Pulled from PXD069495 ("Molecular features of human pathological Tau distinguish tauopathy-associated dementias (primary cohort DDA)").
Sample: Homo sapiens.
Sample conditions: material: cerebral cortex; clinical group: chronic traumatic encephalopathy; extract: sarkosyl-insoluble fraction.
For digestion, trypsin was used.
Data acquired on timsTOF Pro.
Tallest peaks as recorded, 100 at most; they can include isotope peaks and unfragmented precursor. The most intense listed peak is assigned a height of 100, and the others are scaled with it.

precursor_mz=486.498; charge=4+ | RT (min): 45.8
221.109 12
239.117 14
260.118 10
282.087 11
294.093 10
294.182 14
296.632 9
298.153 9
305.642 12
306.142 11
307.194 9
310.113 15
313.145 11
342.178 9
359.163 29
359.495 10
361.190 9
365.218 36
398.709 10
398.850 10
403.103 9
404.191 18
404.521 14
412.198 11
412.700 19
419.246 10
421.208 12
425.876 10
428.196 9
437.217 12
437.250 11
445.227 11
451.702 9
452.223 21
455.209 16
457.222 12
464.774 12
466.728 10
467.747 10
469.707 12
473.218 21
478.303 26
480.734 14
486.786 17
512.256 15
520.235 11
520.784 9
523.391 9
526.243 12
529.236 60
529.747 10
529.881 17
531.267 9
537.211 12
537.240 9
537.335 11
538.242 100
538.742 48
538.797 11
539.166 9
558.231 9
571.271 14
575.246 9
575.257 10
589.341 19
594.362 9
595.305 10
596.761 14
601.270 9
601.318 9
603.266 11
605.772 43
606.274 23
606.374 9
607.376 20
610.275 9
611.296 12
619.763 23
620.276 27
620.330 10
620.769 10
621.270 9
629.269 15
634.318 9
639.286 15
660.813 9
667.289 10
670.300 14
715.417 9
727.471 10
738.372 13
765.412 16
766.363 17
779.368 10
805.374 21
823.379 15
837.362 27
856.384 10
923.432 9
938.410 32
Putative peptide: HTSFHGVGHDYVQLAFK, very high
PTMs: none
Calculated mass: 1941.9486 Da
Matched intensity: 39%
Backbone bonds with an ion: 13 of 16
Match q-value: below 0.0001
Protein's organism: Homo sapiens
Measured neutral mass: 1941.963 Da
Peptide ends: one end was not made by the enzyme
Stretches of unproven order: H1-T2, S3-F4, F16-K17
Identified fragments: 294.182 y2, 365.218 y3, 478.303 y4, 606.374 y5, 445.227 y12^3, 239.117 b2, 473.218 b4, 610.275 b5, 305.642 b5^2, 667.289 b6, 766.363 b7, 823.379 b8, 412.198 b8^2, 480.734 b9^2, 538.242 b10^2, 359.163 b10^3, 619.763 b11^2, 589.341 y5-NH3, 455.209 b4-H2O, 296.632 b5-H2O^2, 805.374 b8-H2O, 529.236 b10-H2O^2, 298.153 a3, 738.372 a7, 310.113 int. GHD, 359.495 b10^3+i, 538.742 b10^2+i